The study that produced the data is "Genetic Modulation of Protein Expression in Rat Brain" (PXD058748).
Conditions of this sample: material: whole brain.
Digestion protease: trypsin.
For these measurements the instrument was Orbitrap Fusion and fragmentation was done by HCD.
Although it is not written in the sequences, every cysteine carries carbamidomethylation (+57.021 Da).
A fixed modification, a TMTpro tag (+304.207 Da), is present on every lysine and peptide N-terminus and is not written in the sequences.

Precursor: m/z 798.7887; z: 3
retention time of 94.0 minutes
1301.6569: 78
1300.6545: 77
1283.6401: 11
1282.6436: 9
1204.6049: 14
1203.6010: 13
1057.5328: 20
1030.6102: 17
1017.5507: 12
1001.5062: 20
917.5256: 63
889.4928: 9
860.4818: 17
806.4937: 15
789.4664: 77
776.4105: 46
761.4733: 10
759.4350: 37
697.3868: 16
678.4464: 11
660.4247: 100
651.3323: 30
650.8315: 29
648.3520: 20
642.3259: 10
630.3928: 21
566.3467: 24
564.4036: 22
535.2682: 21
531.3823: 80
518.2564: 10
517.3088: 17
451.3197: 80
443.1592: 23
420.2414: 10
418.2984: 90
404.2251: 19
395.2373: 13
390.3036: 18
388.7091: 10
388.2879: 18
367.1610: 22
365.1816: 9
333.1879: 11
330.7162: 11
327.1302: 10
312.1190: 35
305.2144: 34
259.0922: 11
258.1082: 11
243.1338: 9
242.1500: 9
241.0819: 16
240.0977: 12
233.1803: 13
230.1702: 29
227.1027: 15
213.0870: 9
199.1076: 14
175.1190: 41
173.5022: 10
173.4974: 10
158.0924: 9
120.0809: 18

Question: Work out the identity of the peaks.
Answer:
451.3197 → y1
564.4036 → y2
678.4464 → y3
420.2414 → b1
535.2682 → b2
648.3520 → b3
776.4105 → b4
889.4928 → b5
1017.5507 → b6
120.0809 → Imm-F
305.2144 → whole tag

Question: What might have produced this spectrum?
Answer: DDIQIQFLPDNINIK
Reliability: secure

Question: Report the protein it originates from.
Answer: NudC domain-containing protein 1 (Nudcd1, A0A9K3Y8F7), residues 297 to 311.

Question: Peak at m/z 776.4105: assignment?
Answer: Peak at m/z 776.4105, assigned b4: the first 4 residues (DDIQ), charge 1+.